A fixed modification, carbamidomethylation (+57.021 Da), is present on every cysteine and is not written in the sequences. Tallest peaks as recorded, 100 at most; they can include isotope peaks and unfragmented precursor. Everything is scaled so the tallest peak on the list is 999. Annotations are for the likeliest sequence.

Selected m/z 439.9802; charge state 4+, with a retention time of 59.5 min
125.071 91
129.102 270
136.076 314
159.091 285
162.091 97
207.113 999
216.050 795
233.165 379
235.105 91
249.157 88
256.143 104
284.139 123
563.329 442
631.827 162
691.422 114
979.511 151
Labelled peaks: y4 563.329; y5 691.422; y7 979.511; y9++ 631.827; b2 235.105; y1-H2O 129.102; a2 207.113; int PW-CO 256.143; int PW 284.139; Y immonium 136.076; W immonium 159.091
Suggested sequence: SFFIPWCQKPYRK (0.90)
Modified residues: only the fixed ones; Elemental formula: C85H121N21O18S; Monoisotopic mass: 1755.8919 Da; Precursor error: -0.1 ppm; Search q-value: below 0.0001; Protein's organism: Streptococcus mutans; Neutral mass: 1755.892 Da; Residues whose order the peaks leave open: S1-F2, F3-I4, P5-W6, C7-Q8, P10-K13

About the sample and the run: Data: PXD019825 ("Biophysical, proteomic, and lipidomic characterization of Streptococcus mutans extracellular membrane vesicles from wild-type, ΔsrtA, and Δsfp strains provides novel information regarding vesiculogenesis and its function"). The sample under study is from Streptococcus mutans serotype C. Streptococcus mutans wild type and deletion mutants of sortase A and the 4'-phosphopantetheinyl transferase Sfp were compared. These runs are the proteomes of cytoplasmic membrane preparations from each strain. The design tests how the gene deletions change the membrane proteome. Recorded for this sample: material: cytoplasmic membrane; medium: Terleckyj defined medium; genotype: sfp deletion. Protease for the digest: trypsin. Measurements were performed with Q Exactive HF as the instrument.